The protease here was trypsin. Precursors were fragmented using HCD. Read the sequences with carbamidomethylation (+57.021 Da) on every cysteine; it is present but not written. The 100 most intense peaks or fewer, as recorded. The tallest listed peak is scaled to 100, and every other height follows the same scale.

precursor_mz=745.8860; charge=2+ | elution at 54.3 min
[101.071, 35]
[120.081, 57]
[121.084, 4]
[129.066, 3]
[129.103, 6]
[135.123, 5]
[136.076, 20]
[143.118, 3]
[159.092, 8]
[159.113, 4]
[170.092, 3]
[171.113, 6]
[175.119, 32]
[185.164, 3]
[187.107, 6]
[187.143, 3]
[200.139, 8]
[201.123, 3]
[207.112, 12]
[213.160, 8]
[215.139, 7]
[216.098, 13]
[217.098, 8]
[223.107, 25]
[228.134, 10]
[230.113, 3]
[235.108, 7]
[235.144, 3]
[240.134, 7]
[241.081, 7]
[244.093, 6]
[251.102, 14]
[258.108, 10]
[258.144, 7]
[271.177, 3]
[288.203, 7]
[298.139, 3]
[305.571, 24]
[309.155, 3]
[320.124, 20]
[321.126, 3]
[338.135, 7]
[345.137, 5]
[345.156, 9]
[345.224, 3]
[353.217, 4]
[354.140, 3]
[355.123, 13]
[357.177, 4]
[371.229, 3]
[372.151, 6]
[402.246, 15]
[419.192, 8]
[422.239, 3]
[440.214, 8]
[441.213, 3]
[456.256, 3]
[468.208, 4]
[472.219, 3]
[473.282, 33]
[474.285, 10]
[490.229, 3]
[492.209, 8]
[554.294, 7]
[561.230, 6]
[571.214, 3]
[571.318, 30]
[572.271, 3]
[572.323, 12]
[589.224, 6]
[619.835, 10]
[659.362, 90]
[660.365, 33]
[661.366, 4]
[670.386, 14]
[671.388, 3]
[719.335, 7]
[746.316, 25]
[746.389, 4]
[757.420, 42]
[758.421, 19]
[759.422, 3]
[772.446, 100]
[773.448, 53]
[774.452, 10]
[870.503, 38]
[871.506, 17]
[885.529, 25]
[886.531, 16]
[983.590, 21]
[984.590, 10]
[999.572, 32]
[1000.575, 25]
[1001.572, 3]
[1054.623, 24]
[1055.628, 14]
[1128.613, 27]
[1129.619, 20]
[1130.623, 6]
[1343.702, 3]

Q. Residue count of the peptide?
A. 12 residues.

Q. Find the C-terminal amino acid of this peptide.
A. That is arginine (R).

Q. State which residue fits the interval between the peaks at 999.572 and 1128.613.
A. The observed gap, 129.041, agrees with the residue mass of glutamate (E), 129.043.

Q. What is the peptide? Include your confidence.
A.
#1 FSQENIIWANLR (0.90)

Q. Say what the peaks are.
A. y_1 at 175.119 | y_2 at 288.203 | y_3 at 402.246 | y_4 at 473.282 | y_5 at 659.362 | y_6 at 772.446 | y_7 at 885.529 | y_8 at 999.572 | y_9 at 1128.613 | y_11 at 1343.702 | b_2 at 235.108 | b_4 at 492.209 | b_6 at 719.335 | y_2-NH3 at 271.177 | y_4-NH3 at 456.256 | y_10-H2O^2 at 619.835 | b_2-H2O at 217.098 | b_3-H2O at 345.156 | b_5-NH3 at 589.224 | a_2 at 207.112 | internal NI-CO at 200.139 | internal SQ at 216.098 | internal NI at 228.134 | internal QE-CO at 230.113 | internal EN at 244.093 | internal QE at 258.108 | internal SQE at 345.137 | internal QEN-H2O at 354.140 | internal ENI at 357.177 | internal QEN at 372.151 | imm(Q) at 101.071 | imm(F) at 120.081 | imm(W) at 159.092 | imm(F)+i at 121.084 | y_4+i at 474.285 | y_5+i at 660.365 | y_5+2i at 661.366 | y_6+i at 773.448 | y_6+2i at 774.452 | y_7+i at 886.531 | y_8+i at 1000.575 | y_8+2i at 1001.572 | y_9+i at 1129.619 | y_9+2i at 1130.623

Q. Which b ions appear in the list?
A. b2, b4 and b6.

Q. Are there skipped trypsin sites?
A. No site was missed.

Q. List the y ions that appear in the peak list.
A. y1, y2, y3, y4, y5, y6, y7, y8, y9 and y11.